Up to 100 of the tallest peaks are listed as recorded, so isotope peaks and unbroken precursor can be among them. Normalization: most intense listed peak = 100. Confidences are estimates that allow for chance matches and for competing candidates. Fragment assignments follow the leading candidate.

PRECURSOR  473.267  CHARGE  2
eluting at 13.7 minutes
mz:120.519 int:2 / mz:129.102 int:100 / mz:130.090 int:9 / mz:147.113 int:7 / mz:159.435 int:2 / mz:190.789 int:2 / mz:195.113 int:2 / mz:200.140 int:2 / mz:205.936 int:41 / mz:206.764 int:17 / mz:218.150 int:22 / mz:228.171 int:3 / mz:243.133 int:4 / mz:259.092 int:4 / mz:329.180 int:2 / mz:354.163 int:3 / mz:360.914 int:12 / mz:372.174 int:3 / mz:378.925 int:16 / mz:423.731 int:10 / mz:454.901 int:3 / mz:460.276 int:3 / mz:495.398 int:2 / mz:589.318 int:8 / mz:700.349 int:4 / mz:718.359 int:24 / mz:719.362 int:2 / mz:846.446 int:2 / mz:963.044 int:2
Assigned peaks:
y1 +K: 147.113
y2 +A: 218.150
y4 +LE: 460.276
y5 +E: 589.318
y6 +E: 718.359
y7^2 +K: 423.731
b2 +VK: 228.171
y1-H2O: 129.102
y2-H2O: 200.140
y3-H2O: 329.180
y6-H2O: 700.349
EEL-H2O internal: 354.163
EEL internal: 372.174
y6 13C: 719.362
Best hit: VKEELEAK [99%]
Mods: none | Molecular formula: C41H72N10O15 | Calculated monoisotopic mass: 944.5179 Da | Matched intensity: 62% | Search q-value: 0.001 | Taxon: Pyrococcus furiosus | Observed mass: 944.519 Da | Residues whose order the peaks leave open: L5-E6

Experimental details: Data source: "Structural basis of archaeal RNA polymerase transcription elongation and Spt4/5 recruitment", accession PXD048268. The sample originates from Pyrococcus furiosus. His-tag pulldown on MagneHis beads from lysed cells, acetone precipitation, SDS-PAGE with 23 gel slices, in-gel trypsin digestion, C18 nanoLC, Q Exactive HF DDA Top30; Mascot-merged results per lane. The sample: material: His-tag affinity eluate from cell lysate; genotype: His-tagged rpoD (RNA polymerase subunit D); treatment: pulldown bait: His-tagged RNA polymerase; time: 12 hours growth; medium: half-strength SME with yeast extract, peptone, pyruvate; setting: 95 °C, anaerobic. Proteolysis was carried out with trypsin. The instrument used was Q Exactive HF.